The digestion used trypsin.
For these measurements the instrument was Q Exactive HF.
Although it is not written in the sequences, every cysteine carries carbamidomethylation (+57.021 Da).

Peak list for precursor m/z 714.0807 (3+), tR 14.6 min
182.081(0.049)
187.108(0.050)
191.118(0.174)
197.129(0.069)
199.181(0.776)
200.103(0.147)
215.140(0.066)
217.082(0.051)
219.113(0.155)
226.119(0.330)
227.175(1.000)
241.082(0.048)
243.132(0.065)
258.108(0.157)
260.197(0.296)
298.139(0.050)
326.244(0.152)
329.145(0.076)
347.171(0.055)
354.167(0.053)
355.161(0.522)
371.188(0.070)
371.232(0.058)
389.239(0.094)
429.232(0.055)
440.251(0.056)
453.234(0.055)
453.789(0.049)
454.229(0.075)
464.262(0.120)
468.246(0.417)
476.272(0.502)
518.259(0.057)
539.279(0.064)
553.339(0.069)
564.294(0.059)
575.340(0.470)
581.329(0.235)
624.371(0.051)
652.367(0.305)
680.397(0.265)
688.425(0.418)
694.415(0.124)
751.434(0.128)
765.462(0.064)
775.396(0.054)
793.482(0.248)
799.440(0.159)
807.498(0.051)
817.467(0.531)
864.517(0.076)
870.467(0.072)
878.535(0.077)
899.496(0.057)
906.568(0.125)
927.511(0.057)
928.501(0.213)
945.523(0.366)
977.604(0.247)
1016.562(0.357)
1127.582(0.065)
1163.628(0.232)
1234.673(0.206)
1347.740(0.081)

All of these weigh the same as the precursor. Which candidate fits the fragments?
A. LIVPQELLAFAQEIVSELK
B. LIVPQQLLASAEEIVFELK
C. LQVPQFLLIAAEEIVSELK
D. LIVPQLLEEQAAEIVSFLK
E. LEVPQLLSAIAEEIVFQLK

A
b and y ions that find a matching peak: 17 for A, 4 for B, 6 for C, 5 for D and 5 for E.

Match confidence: 99%
Peaks accounted for:
y2+: 260.197
y3+: 389.239
y4+: 476.272
y5+: 575.340
y6+: 688.425
y7+: 817.467
y8+: 945.523
y9+: 1016.562
y10+: 1163.628
y11+: 1234.673
y12+: 1347.740
b2+: 227.175
b3+: 326.244
b6+: 680.397
b7+: 793.482
b8+: 906.568
b9+: 977.604
y3-H2O+: 371.232
y8-H2O+: 927.511
y8-NH3+: 928.501
y8-H2O++: 464.262
a2+: 199.181
int VS: 187.108
int AF-CO: 191.118
int VP: 197.129
int AQ: 200.103
int EL-CO: 215.140
int SE: 217.082
int AF: 219.113
int PQ: 226.119
int EL: 243.132
int QE: 258.108
int AQE: 329.145
int FAQ: 347.171
int PQE: 355.161
int EIVS: 429.232
int VPQE: 454.229
int PQEL: 468.246
int PQELL: 581.329
int PQELLA: 652.367